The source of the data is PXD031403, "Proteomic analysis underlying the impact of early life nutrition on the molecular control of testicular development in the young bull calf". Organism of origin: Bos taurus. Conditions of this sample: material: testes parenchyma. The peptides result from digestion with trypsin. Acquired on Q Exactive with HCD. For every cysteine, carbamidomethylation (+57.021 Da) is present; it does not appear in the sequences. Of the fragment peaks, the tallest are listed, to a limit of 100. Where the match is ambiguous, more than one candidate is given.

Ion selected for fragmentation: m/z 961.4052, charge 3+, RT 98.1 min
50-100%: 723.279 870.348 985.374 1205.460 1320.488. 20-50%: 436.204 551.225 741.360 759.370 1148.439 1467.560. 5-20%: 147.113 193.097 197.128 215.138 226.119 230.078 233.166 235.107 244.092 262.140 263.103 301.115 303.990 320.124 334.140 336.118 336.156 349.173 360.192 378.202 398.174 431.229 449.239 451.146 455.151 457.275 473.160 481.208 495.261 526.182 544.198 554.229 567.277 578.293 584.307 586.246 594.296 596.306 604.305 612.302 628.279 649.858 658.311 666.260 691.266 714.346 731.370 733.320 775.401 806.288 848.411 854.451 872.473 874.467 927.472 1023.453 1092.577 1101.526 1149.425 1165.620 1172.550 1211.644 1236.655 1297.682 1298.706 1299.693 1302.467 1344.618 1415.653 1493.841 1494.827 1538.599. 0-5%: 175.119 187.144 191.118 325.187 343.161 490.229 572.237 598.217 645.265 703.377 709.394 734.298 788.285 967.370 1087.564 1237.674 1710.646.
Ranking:
1. LTYAYFIGGDAGDAFDGYDFGDDSSDK (0.99)
Modified residues: none; Precursor error: +2.0 ppm; Matched intensity: 68%; Bond coverage: 21 of 26; From protein: Fibrinogen gamma-B chain (FGG, P12799); Protein positions: 301-327; Organism: Bos taurus; Order not fixed by the main ion series: L1-T2, I7-D10, G12-D13
What each peak is: y1+ at 147.113 | a2+ at 187.144 | b2-H2O+ at 197.128 | b2+ at 215.138 | internal-GGD at 230.078 | internal-YA at 235.107 | internal-GDA at 244.092 | y2+ at 262.140 | internal-FD at 263.103 | internal-GGDA at 301.115 | internal-FDG at 320.124 | internal-DAF at 334.140 | internal-DGY at 336.118 | internal-TYA at 336.156 | internal-IGGD at 343.161 | y3+ at 349.173 | b3-H2O+ at 360.192 | b3+ at 378.202 | internal-YAY at 398.174 | b4-H2O+ at 431.229 | y4+ at 436.204 | b4+ at 449.239 | internal-DGYD at 451.146 | internal-AYFI at 495.261 | y5+ at 551.225 | a5+ at 584.307 | b5-H2O+ at 594.296 | b5+ at 612.302 | y6+ at 666.260 | y7+ at 723.279 | b6-H2O+ at 741.360 | b6+ at 759.370 | b7-H2O+ at 854.451 | y8+ at 870.348 | y9-H2O+ at 967.370 | y9+ at 985.374 | b10+ at 1101.526 | y10+ at 1148.439 | y11+ at 1205.460 | y12-H2O+ at 1302.467 | y12+ at 1320.488 | b13+ at 1344.618 | b14+ at 1415.653 | y13+ at 1467.560 | y14+ at 1538.599 | y16+ at 1710.646